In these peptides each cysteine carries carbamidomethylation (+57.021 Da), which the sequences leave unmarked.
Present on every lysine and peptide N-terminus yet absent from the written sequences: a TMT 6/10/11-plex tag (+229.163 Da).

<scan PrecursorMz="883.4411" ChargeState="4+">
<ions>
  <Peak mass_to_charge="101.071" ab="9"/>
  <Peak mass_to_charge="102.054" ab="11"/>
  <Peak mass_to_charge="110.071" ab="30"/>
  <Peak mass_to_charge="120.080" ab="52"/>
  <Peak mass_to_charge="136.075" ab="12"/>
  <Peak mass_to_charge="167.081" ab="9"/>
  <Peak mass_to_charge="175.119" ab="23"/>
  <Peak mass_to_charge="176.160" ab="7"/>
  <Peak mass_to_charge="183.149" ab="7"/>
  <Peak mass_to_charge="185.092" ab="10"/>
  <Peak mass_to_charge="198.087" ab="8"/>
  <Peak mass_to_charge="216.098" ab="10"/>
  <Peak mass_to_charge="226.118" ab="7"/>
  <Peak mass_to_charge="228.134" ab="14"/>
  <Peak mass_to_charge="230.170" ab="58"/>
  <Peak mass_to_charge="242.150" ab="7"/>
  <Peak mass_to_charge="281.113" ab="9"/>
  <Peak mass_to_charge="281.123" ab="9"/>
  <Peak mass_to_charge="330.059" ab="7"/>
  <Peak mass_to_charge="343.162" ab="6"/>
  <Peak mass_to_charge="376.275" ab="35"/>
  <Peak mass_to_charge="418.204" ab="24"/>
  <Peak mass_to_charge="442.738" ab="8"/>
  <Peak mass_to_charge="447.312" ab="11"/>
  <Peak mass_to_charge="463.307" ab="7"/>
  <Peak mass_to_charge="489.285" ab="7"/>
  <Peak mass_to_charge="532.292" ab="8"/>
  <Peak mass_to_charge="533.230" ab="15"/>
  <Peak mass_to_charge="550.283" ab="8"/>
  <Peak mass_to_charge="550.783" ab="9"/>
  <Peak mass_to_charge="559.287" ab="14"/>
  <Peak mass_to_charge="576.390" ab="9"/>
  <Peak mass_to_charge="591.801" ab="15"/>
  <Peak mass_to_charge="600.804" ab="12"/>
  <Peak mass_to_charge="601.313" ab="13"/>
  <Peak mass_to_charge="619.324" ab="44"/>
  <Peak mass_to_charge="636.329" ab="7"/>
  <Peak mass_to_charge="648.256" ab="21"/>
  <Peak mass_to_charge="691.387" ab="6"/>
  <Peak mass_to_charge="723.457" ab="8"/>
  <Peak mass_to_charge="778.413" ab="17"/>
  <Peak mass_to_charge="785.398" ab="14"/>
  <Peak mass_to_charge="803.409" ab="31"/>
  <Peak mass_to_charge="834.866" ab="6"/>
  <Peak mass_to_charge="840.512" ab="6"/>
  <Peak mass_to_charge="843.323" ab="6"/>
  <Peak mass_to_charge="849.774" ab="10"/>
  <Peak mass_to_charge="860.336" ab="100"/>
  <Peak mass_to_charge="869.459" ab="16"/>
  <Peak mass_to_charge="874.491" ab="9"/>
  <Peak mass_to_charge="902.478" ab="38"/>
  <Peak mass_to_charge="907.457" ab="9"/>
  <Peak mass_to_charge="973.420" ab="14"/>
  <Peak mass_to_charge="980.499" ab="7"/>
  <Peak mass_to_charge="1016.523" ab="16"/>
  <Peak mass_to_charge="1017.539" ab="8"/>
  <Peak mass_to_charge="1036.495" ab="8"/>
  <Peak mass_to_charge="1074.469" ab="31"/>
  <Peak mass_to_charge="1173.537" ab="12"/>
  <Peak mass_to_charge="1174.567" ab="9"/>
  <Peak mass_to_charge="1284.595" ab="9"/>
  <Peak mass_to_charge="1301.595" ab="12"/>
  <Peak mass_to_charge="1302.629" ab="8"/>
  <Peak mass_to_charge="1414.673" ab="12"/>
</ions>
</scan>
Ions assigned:
- 175.119: y1 +R
- 418.204: y3 +NE
- 533.230: y4 +D
- 648.256: y5 +D
- 860.336: y7 +PD
- 973.420: y8 +I
- 1074.469: y9 +T
- 1173.537: y10 +V
- 1301.595: y11 +Q
- 1414.673: y12 +I
- 532.292: b3 +TNS
- 619.324: b4 +S
- 803.409: b6 +PS
- 902.478: b7 +V
- 1016.523: b8 +N
- 601.313: b4-H2O
- 785.398: b6-H2O
- 167.081: internal SP-H2O
- 185.092: internal SP
- 198.087: internal NT-H2O
- 216.098: internal NT
- 228.134: internal LN
- 242.150: internal IQ
- 343.162: internal DLN
- 101.071: Q immonium
- 102.054: E immonium
- 230.170: whole tag
Proposed peptide: TNSSPSVNTTASGVEDLNIIQVTIPDDDNER (high, 99%)
Molecular formula: C143[13C]4H241N40[15N]O59 | Monoisotopic mass: 3529.7223 Da | Explained intensity: 57% | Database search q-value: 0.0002 | From protein: General transcription factor II-I (Gtf2i, Q5U2Y1) | Location: 809-839 | Organism: Rattus norvegicus | Precursor neutral mass: 3529.735 Da | Order not shown by the fragments: T1-S3, P5-S6, T9-I19, P25-D26, N29-E30

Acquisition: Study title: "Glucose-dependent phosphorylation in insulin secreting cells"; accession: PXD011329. The origin of the sample is Rattus norvegicus. The sample: strain: INS-1E; material: cell lysate; medium: Krebs-Ringer bicarbonate HEPES buffer; extract: TiO2 phosphopeptide-enriched; multiplexed conditions: high glucose 16.7 mM and low glucose 2.5 mM at 5, 30 and 60 min. Digestion of the proteins employed trypsin. Source instrument: LTQ Orbitrap Elite.